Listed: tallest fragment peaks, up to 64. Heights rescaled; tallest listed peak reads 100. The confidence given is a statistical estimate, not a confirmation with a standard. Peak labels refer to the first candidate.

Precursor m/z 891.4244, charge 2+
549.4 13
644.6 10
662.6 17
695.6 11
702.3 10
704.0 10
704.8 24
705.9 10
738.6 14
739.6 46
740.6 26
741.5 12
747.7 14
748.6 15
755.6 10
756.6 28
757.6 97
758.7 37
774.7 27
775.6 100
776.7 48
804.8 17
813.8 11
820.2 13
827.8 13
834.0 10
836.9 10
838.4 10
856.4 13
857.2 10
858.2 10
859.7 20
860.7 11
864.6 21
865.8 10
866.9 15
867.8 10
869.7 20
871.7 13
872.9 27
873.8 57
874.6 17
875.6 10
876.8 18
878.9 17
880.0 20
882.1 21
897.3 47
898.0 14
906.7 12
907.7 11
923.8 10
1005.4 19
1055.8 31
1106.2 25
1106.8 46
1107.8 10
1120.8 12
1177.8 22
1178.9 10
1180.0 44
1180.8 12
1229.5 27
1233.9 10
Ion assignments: 549.4 -> y5; 644.6 -> y6-H2O or y12-H2O++; 662.6 -> y6; 775.6 -> y7; 776.7 -> y7 isotope; 804.8 -> y15++; 1106.8 -> y10; 1107.8 -> y10 isotope; 1177.8 -> y11; 1178.9 -> y11 isotope; 1233.9 -> b12
Sequence: SSQSSQASDEIISDLSK
Probability correct: 40%
Other contenders: another sequence or form 60%
Measured neutral mass: 1780.834 Da

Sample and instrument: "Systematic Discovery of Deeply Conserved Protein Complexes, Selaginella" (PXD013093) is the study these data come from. Organism of origin: Selaginella moellendorffii. Conditions of this sample: run type: fraction series; material: green tissue; extract: native protein extract, size exclusion chromatography; fraction: SEC fraction 26. The digest was prepared with trypsin. Note that the instrument was Orbitrap Fusion Lumos. Fragment masses are of low resolution, good to about 0.5 m/z.